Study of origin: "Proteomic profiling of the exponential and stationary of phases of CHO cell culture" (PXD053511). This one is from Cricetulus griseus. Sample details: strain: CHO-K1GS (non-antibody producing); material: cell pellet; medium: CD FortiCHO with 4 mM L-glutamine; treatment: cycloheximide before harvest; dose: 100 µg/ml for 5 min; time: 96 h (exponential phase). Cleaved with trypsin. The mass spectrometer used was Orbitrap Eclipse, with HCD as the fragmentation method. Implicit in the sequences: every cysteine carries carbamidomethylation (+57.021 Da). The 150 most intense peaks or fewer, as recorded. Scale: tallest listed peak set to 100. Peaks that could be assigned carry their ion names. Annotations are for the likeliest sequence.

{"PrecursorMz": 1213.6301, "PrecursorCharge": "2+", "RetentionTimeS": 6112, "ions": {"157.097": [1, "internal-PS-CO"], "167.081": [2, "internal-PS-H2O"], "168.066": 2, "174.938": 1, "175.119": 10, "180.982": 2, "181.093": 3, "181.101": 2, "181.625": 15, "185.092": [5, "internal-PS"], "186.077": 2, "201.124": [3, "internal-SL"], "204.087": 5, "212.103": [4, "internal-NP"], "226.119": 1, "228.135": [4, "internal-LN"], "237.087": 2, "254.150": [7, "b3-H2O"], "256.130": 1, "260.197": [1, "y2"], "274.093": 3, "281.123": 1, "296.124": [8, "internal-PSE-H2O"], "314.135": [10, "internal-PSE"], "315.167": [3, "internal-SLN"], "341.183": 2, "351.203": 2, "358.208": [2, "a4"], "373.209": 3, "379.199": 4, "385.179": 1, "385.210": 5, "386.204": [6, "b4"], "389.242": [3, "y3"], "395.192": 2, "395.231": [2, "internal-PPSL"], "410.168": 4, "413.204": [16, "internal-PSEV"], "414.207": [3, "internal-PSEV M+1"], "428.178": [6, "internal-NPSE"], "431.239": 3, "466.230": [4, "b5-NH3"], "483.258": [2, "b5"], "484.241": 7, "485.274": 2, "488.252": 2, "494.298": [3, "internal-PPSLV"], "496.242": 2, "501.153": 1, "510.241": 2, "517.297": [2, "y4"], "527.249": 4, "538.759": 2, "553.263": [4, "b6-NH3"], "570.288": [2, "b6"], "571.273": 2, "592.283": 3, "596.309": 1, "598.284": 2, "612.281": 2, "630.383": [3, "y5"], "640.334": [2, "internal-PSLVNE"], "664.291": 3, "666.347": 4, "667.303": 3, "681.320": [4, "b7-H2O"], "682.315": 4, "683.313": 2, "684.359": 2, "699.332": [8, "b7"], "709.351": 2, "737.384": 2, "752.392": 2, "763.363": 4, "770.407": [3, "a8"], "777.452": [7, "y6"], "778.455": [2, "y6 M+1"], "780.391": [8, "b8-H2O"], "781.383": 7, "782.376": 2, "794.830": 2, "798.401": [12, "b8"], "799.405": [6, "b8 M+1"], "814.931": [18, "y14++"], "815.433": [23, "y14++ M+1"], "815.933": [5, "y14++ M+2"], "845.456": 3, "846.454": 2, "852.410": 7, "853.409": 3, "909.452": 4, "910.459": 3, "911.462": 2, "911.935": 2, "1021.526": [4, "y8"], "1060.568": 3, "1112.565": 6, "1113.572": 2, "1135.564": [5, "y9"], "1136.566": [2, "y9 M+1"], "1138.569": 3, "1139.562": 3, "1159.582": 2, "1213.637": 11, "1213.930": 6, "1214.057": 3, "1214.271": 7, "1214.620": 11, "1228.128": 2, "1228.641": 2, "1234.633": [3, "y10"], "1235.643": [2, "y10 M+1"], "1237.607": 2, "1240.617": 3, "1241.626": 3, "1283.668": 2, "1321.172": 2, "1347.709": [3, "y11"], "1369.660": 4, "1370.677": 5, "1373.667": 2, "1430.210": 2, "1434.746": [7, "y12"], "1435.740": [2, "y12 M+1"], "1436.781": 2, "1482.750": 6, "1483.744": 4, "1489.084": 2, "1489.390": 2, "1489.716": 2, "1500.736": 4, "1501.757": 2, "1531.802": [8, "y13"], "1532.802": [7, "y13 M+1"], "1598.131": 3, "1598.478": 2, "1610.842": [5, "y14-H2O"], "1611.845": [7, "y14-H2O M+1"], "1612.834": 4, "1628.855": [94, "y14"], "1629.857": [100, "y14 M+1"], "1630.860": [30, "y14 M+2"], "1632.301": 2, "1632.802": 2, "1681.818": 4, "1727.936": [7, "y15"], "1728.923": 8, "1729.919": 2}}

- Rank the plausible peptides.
  ASLNPSEVPPSLVNEDFLQELK - confident, 99%